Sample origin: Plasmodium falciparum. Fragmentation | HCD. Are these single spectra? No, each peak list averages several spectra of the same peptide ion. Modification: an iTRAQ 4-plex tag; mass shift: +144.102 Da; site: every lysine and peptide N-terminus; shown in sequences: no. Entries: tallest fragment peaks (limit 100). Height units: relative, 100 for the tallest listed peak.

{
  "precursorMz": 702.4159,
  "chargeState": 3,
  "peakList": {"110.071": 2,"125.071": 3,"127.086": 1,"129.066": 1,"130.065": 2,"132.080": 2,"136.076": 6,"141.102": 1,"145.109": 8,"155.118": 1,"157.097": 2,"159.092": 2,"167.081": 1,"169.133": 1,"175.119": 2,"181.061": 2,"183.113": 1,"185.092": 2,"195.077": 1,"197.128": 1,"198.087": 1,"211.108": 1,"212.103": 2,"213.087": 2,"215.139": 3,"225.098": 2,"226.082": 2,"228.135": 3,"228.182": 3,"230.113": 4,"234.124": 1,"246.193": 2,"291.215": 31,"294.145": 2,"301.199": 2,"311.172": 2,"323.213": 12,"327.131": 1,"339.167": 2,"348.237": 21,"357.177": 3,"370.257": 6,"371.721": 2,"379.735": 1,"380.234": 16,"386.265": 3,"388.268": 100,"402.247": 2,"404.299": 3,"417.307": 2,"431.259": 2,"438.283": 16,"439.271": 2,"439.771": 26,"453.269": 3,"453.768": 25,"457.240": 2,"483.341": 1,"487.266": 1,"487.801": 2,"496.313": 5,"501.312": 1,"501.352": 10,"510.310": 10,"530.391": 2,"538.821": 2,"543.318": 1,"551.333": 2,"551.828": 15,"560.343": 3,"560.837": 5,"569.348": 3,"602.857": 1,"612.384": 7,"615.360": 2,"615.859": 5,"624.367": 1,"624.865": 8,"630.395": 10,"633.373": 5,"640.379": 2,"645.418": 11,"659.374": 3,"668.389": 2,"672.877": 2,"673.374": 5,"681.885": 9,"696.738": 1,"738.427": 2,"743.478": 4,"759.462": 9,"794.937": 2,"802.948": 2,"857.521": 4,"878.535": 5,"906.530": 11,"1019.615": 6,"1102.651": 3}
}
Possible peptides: {"KLDNFLTQNIEIPK": "almost certain"}
PTMs: only the fixed ones
Intensity explained: 69%
Bond coverage: 13 of 13
Interpreted peaks:
145.109: intact tag
197.128: internal LT-H2O
212.103: internal TQ-H2O
215.139: internal LT
228.135: internal NI
230.113: internal TQ
291.215: y1
323.213: b3^2
339.167: internal NIE-H2O
357.177: internal NIE
370.257: y2-H2O
371.721: b4-NH3^2
380.234: b4^2
388.268: y2
417.307: b1
453.269: internal IEIP
453.768: b5^2
457.240: internal LTQN
483.341: y3-H2O
501.352: y3
510.310: b6^2
530.391: b2
551.828: b7-H2O^2
560.837: b7^2
612.384: y4-H2O
615.859: b8-H2O^2
624.865: b8^2
630.395: y4
645.418: b3
672.877: b9-H2O^2
673.374: b9-NH3^2
681.885: b9^2
696.738: precursor-NH3^3
738.427: b10^2
743.478: y5
759.462: b4
802.948: b11^2
857.521: y6
878.535: a5
906.530: b5
1019.615: b6
1102.651: b7-H2O